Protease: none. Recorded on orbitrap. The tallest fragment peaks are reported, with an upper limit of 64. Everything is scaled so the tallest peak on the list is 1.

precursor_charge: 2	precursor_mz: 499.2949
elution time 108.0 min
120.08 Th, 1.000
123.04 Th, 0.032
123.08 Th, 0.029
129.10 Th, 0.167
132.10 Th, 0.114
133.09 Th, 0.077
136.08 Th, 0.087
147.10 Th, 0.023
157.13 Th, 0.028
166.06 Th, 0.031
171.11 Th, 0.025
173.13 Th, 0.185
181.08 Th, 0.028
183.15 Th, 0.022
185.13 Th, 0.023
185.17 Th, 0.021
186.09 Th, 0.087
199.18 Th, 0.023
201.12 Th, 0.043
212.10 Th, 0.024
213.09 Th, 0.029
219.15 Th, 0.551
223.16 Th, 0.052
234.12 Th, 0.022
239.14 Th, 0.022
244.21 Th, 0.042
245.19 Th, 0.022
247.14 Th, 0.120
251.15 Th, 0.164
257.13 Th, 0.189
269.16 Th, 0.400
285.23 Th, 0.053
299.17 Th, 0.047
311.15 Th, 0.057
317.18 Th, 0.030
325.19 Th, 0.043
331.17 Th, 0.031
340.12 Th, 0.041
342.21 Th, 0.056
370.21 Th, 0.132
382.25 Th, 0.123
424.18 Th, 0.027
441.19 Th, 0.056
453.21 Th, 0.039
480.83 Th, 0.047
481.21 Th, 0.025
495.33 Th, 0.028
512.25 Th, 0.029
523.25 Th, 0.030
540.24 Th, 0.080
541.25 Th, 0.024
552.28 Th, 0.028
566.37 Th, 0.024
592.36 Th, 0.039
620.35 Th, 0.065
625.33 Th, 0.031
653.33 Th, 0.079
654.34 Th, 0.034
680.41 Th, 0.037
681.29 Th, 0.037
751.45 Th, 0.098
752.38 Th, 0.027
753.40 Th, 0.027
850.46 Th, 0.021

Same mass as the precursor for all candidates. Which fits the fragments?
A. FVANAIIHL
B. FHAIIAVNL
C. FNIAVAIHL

Answer: A
Tally of matched b and y ions: 8 for A, 1 for B and 3 for C.

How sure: very high
Ions assigned:
* 120.08 = immonium F
* 219.15 = a2
* 269.16 = y2
* 257.13 = internal-ANA
* 251.15 = y2-H2O
* 370.21 = internal-ANAI
* 382.25 = y3
* 247.14 = b2
* 132.10 = y1
* 751.45 = y7
* 186.09 = internal-AN
* 299.17 = internal-NAI
* 680.41 = y6
* 157.13 = internal-AI-CO
* 495.33 = y4
* 171.11 = internal-VA
* 566.37 = y5
* 185.13 = internal-AI